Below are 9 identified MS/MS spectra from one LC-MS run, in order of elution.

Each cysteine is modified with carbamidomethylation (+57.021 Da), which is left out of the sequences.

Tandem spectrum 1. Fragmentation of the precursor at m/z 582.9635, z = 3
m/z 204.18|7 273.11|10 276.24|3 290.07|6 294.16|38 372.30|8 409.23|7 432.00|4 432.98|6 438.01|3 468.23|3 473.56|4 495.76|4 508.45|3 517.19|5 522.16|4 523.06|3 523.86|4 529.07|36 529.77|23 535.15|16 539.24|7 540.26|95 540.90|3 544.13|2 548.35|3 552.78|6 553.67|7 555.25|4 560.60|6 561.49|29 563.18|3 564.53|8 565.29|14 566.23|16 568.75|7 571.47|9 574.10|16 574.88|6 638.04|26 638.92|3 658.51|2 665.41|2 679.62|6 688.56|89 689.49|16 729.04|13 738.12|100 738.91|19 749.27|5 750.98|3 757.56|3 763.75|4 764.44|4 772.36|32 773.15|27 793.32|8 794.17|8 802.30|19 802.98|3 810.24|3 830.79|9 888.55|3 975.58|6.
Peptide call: SGQVTFSVRDTHIDGK
Posterior probability: 0.99
Chemical formula: C74H119N23O26; Monoisotopic mass: 1745.8697 Da; Error: -0.6 ppm; Neutral mass: 1745.869 Da; Order taken from the database: S7-D10, T11-H12, I13-D14, G15-K16
Ion assignments: 204.18 -> y2+; 273.11 -> b3+; 372.30 -> b4+; 535.15 -> y14+++; 539.24 -> b10++; 564.53 -> y10++; 638.04 -> y11++; 658.51 -> b12++; 688.56 -> y12++; 729.04 -> y13-H2O++; 738.12 -> y13++; 772.36 -> b14++; 802.30 -> y14++; 830.79 -> y15++

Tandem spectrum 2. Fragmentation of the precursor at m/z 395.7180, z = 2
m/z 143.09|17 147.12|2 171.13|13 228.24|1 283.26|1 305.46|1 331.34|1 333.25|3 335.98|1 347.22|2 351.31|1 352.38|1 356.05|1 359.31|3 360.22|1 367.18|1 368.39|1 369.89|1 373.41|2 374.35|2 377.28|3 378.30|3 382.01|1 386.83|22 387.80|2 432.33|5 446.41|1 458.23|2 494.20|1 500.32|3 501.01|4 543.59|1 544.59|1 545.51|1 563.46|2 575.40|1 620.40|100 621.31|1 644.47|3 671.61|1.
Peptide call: GIGMVWK
Posterior probability: 0.99
Chemical formula: C37H59N9O8S; Monoisotopic mass: 789.4207 Da; Error: +0.9 ppm; Neutral mass: 789.421 Da; Order taken from the database: G1-I2, G3-M4
Ion assignments: 143.09 -> a2+; 147.12 -> y1+; 171.13 -> b2+; 333.25 -> y2+; 359.31 -> b4+; 386.83 -> precursor-H2O++; 432.33 -> y3+; 458.23 -> b5+; 620.40 -> y5+; 621.31 -> y5+ isotope; 644.47 -> b6+

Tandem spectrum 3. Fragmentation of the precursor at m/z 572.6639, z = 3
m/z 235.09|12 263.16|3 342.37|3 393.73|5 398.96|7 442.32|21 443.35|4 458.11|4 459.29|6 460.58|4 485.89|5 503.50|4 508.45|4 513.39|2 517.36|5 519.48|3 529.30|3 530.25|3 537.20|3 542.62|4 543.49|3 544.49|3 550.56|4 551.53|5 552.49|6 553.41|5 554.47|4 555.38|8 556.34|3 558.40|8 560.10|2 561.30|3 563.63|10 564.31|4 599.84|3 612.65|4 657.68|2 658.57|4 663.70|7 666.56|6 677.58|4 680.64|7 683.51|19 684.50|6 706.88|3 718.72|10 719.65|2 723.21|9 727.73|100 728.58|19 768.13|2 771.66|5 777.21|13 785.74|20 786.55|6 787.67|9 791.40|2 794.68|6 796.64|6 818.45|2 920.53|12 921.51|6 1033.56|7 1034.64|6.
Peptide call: YVTERAAELLGRPLK
Posterior probability: 0.99
Chemical formula: C77H130N22O22; Monoisotopic mass: 1714.9730 Da; Error: -1.8 ppm; Neutral mass: 1714.970 Da; Order taken from the database: T3-E4, R5-A7, L10-G11, R12-L14
Ion assignments: 235.09 -> a2+; 263.16 -> b2+; 398.96 -> y7++; 513.39 -> y4+; 517.36 -> b9++; 612.65 -> y11++; 683.51 -> y6+; 684.50 -> y6+ isotope; 718.72 -> y13-H2O++; 727.73 -> y13++; 777.21 -> y14++; 785.74 -> b14++; 791.40 -> b7+; 796.64 -> y7+; 920.53 -> b8+; 921.51 -> b8+ isotope; 1033.56 -> b9+; 1034.64 -> b9+ isotope

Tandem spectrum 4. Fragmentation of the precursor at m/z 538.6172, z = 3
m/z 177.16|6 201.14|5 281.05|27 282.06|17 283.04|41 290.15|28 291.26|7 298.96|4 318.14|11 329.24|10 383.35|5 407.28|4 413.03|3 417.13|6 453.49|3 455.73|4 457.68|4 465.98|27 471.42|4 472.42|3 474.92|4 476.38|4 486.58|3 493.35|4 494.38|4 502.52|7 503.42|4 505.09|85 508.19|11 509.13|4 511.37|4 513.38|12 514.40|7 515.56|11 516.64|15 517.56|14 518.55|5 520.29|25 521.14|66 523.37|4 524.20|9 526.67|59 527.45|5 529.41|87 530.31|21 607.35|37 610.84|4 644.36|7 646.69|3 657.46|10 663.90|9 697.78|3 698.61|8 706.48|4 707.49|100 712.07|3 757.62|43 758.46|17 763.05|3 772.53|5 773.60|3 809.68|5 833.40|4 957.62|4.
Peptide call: VTSLMGPGVDPHLYK
Posterior probability: 0.99
Chemical formula: C73H116N18O21S; Monoisotopic mass: 1612.8283 Da; Error: +0.9 ppm; Neutral mass: 1612.830 Da; Order taken from the database: M5-G6, P7-V9, H12-K15
Ion assignments: 201.14 -> b2+; 281.05 -> y4++; 329.24 -> y5++; 513.38 -> y9++; 607.35 -> y11++; 657.46 -> y5+; 663.90 -> y12++; 707.49 -> y13++; 757.62 -> y14++; 772.53 -> y6+; 957.62 -> b10+

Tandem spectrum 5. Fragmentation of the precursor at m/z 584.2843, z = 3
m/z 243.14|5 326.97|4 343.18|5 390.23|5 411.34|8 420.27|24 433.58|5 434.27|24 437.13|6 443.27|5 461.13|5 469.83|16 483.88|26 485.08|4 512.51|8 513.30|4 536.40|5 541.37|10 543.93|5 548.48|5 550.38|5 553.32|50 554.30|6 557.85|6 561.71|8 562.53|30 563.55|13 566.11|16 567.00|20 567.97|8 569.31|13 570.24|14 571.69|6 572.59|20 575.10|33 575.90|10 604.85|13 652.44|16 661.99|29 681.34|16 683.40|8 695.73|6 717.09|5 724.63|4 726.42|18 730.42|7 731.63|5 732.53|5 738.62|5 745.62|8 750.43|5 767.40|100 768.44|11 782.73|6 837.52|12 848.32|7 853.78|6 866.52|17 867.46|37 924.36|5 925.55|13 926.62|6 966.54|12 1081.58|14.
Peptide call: EGLENRWVDVYENK
Posterior probability: 0.99
Chemical formula: C77H115N21O26; Monoisotopic mass: 1749.8322 Da; Error: -0.7 ppm; Neutral mass: 1749.831 Da; Order taken from the database: E1-L3, R6-W7, E12-K14
Ion assignments: 243.14 -> y2-H2O+; 390.23 -> y3+; 411.34 -> b4-H2O+; 443.27 -> b7++; 483.88 -> b8-H2O++; 541.37 -> b9-H2O++ or y13+++; 550.38 -> b9++; 553.32 -> y4+; 554.30 -> y4+ isotope; 604.85 -> y9++; 652.44 -> y5+; 661.99 -> y10++; 681.34 -> b11++ or b6-H2O+; 726.42 -> y11++; 750.43 -> y6-NH3+; 767.40 -> y6+; 768.44 -> y6+ isotope; 866.52 -> y7+; 867.46 -> b7-H2O+; 966.54 -> b8-H2O+; 1081.58 -> b9-H2O+

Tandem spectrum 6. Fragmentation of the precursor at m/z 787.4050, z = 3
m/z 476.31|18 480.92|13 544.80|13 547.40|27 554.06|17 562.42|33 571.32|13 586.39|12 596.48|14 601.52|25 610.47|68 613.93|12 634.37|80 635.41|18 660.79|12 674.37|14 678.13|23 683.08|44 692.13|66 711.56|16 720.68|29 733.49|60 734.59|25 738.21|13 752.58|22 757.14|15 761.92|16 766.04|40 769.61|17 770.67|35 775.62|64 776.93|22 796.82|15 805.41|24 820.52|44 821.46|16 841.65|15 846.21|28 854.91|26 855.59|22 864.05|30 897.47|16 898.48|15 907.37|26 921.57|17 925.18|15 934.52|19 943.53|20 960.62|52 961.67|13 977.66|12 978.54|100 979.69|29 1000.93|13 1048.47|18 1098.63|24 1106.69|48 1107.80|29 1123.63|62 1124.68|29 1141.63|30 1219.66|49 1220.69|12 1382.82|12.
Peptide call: TAGLRSYLDELYGTSVSADLTK
Posterior probability: 0.99
Chemical formula: C103H166N26O37; Monoisotopic mass: 2359.1907 Da; Error: +1.0 ppm; Neutral mass: 2359.193 Da; Order taken from the database: T1-S6, Y7-D9, D19-K22
Ion assignments: 476.31 -> y4+; 547.40 -> y5+; 554.06 -> b10++; 571.32 -> y11++; 586.39 -> b6+; 601.52 -> b11-H2O++; 610.47 -> b11++; 634.37 -> y6+; 635.41 -> y6+ isotope; 683.08 -> b12-H2O++; 692.13 -> b12++; 720.68 -> b13++; 733.49 -> y7+; 734.59 -> y7+ isotope; 761.92 -> b14-H2O++; 805.41 -> b15-H2O++; 820.52 -> y8+; 821.46 -> y8+ isotope; 864.05 -> b16++; 921.57 -> y9+; 977.66 -> b9+; 978.54 -> y10+; 979.69 -> y10+ isotope; 1098.63 -> b21-H2O++; 1106.69 -> b10+; 1141.63 -> y11+; 1219.66 -> b11+; 1220.69 -> b11+ isotope; 1382.82 -> b12+

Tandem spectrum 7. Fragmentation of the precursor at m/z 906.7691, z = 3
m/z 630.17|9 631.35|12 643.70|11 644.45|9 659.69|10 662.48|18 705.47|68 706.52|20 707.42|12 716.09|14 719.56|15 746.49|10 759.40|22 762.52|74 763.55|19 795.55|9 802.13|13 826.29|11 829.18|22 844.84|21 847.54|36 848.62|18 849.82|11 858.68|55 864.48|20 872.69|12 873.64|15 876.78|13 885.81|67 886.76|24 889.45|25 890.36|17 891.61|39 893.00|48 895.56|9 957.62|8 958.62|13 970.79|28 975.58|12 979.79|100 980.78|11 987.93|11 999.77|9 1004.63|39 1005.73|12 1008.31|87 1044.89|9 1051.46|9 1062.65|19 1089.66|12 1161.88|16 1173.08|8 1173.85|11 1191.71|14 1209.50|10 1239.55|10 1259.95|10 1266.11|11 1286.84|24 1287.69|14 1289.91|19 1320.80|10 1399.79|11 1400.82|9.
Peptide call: NEMNEWVRNIIQESQTDAYIHK
Posterior probability: 0.99
Chemical formula: C117H180N34O39S; Monoisotopic mass: 2717.2868 Da; Error: -0.5 ppm; Neutral mass: 2717.285 Da; Order taken from the database: N1-M3, N4-E5, W6-I11, A18-Y19, I20-K22
Ion assignments: 631.35 -> y5+; 746.49 -> y6+; 829.18 -> b13++; 847.54 -> y7+; 848.62 -> y7+ isotope; 872.69 -> b14++; 975.58 -> y8+; 1044.89 -> b17++; 1051.46 -> y17++; 1062.65 -> y9+; 1161.88 -> b19++; 1173.08 -> y19++; 1191.71 -> y10+; 1286.84 -> b21++ or b10+; 1399.79 -> b11+; 1400.82 -> b11+ isotope

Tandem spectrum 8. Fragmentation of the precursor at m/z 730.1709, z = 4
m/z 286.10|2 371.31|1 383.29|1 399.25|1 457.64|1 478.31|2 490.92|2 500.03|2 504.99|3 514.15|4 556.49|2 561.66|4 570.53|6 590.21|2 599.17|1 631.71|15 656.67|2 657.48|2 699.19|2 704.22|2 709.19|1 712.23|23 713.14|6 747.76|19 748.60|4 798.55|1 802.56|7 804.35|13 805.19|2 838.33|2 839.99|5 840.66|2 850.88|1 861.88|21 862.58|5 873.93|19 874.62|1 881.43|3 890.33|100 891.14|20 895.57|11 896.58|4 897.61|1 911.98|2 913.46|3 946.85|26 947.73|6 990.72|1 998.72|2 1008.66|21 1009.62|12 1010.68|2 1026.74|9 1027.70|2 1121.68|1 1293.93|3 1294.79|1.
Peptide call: EGITLREGGILGDLAPTLLDLLGVEKPK
Posterior probability: 0.90
Chemical formula: C131H225N33O41; Monoisotopic mass: 2916.6536 Da; Error: +0.3 ppm; Neutral mass: 2916.654 Da; Order taken from the database: E1-I3, L5-G9, P16-L18, D20-K28
Ion assignments: 500.03 -> y9++; 556.49 -> y10++; 570.53 -> b11++; 631.71 -> y18+++; 712.23 -> y13++; 747.76 -> y14++; 804.35 -> y15++; 839.99 -> y24+++; 861.88 -> y16++; 873.93 -> y25+++; 890.33 -> y17++; 913.46 -> b9+; 946.85 -> y18++; 998.72 -> y9+; 1008.66 -> b10-H2O+; 1009.62 -> b10-H2O+ isotope; 1026.74 -> b10+; 1027.70 -> b10+ isotope

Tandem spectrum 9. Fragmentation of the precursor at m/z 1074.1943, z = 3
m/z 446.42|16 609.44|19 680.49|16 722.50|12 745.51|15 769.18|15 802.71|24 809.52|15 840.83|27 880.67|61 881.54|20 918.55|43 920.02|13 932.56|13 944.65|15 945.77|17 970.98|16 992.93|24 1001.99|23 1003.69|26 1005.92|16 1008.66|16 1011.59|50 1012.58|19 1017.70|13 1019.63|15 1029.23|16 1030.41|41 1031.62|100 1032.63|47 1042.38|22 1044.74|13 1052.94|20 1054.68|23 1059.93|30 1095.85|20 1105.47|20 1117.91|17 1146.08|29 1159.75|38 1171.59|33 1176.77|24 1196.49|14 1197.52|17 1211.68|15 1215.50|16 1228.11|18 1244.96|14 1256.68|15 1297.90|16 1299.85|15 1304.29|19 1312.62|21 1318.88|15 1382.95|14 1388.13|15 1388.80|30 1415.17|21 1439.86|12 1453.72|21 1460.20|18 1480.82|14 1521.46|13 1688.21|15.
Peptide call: SGIELSMEAIQPFMNLFTTVMAEAYELGK
Posterior probability: 0.90
Chemical formula: C144H226N32O45S3; Monoisotopic mass: 3219.5542 Da; Error: +2.1 ppm; Neutral mass: 3219.561 Da; Order taken from the database: S1-A9, F13-F17, T19-V20, E26-K29
Ion assignments: 446.42 -> y4+; 609.44 -> y5+; 680.49 -> y6+; 809.52 -> y7+; 880.67 -> y8+; 918.55 -> b9+; 1005.92 -> b18++; 1011.59 -> y9+; 1012.58 -> y9+ isotope; 1031.62 -> b10+ or y18++; 1095.85 -> y19++; 1159.75 -> b11+; 1211.68 -> y11+; 1256.68 -> b12+; 1297.90 -> b24-H2O++; 1312.62 -> y12+; 1388.13 -> b25++

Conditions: The sample material stems from Bacillus subtilis subsp. subtilis str. 168. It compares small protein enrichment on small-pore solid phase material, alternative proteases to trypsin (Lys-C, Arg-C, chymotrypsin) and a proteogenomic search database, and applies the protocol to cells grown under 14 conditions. Conditions of this sample: strain: 168 trp+; material: cells; extract: Lys-C digest; method: LTQ Orbitrap Elite, CID. Enzyme: trypsin. Fragmentation | CID. The fragment scans are low resolution (about ±0.5 m/z).